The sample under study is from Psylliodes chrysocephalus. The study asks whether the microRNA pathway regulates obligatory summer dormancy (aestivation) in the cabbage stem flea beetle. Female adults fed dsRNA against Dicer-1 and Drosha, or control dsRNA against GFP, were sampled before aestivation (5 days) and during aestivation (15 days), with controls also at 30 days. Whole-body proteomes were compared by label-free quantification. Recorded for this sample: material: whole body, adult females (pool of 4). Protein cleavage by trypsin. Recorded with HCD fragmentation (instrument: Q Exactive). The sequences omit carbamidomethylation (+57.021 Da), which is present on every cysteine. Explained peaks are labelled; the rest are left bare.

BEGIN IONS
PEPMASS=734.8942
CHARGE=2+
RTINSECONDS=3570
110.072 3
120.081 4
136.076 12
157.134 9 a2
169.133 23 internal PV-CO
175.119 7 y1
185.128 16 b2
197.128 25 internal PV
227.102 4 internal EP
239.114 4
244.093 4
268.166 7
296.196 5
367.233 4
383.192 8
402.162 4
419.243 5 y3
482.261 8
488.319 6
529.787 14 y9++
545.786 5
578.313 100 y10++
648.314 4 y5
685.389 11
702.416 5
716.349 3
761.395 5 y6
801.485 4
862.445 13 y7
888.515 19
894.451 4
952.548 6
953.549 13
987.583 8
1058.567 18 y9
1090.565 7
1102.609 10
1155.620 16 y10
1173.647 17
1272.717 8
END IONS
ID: LAEPPVTLNDMLR
Match confidence: 0.99
Competing matches: n/a
Calculated mass: 1467.7755 Da
Mass error: -1.2 ppm
Explained intensity: 58%
Bonds covered: 8 of 12
Neutral mass: 1467.774 Da
Order not fixed by the main ion series: L1-A2, P5-V6, N9-D10, M11-L12